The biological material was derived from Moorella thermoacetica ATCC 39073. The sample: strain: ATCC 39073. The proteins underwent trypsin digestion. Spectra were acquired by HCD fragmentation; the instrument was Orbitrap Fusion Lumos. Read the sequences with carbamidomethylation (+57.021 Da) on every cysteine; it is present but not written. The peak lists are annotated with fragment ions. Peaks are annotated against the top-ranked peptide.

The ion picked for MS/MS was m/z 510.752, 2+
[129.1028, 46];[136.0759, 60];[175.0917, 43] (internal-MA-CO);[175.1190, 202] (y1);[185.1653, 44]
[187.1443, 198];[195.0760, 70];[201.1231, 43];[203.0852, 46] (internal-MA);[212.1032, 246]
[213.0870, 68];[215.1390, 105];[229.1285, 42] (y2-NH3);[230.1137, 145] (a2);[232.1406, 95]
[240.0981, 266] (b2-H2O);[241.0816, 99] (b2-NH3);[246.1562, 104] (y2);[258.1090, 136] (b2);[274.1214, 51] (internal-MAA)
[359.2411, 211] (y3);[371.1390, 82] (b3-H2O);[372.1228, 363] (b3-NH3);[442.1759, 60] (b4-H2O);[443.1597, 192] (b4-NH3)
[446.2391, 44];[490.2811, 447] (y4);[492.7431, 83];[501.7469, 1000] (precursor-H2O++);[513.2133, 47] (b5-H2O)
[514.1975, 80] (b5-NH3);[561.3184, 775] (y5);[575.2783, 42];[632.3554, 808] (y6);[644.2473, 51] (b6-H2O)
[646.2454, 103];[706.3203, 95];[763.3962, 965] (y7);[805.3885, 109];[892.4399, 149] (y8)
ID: QEMAAMLAR (high)
PTMs: none
Monoisotopic mass: 1019.4892 Da
Bond coverage: 8 of 8